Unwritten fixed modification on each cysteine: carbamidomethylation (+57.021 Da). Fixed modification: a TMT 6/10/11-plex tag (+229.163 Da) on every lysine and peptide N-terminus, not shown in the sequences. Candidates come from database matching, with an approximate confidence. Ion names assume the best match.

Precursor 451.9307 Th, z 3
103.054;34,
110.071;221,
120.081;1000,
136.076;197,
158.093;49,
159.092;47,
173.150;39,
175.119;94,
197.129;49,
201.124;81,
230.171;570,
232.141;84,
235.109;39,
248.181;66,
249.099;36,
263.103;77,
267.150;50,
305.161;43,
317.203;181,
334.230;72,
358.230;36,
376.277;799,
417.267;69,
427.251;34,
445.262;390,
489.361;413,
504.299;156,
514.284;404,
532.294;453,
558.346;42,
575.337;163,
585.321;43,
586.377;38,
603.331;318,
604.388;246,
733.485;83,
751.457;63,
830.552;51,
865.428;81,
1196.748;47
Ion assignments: 376.277 y1+; 489.361 y2+; 604.388 y3+; 751.457 y4+; 317.203 b1+; 445.262 b2+; 532.294 b3+; 603.331 b4+; 865.428 b6+; 586.377 y3-H2O+; 427.251 b2-H2O+; 514.284 b3-H2O+; 585.321 b4-H2O+; 417.267 a2+; 504.299 a3+; 575.337 a4+; 235.109 int FD-CO; 263.103 int FD; 120.081 imm F; 230.171 whole tag
Rank 1: SQSAFDLK (prob. 0.99)
PTMs: only the fixed ones
Molecular formula: C55[13C]8H102N12[15N]2O18
Intensity explained: 80%
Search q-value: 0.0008
From protein: Structural maintenance of chromosomes protein 2 (SMC2, O95347)

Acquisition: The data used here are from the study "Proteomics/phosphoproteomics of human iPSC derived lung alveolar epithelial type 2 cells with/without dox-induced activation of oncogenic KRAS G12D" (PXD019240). The sample derives from Homo sapiens. Human iPSC-derived alveolar epithelial type 2 cells (iAEC2s) engineered with a doxycycline-inducible oncogenic KRAS G12D cassette were used to model the earliest events of lung adenocarcinoma initiation. Dox-exposed and vehicle-exposed cells were compared by TMT-labelled deep proteomics and phosphoproteomics; all eight samples were pooled in one TMT set, so every run holds both conditions. Conditions of this sample: strain: iPSC line with NKX2-1 GFP and SFTPC tdTomato reporters; material: iPSC-derived alveolar epithelial type 2 cells; genotype: doxycycline-inducible KRAS G12D in AAVS1; extract: whole proteome; tmt mix: doxycycline vs vehicle. Cleavage enzyme: trypsin. MS/MS acquired on Q Exactive HF-X. Charge deconvolution was applied to those fragments whose charge was readable.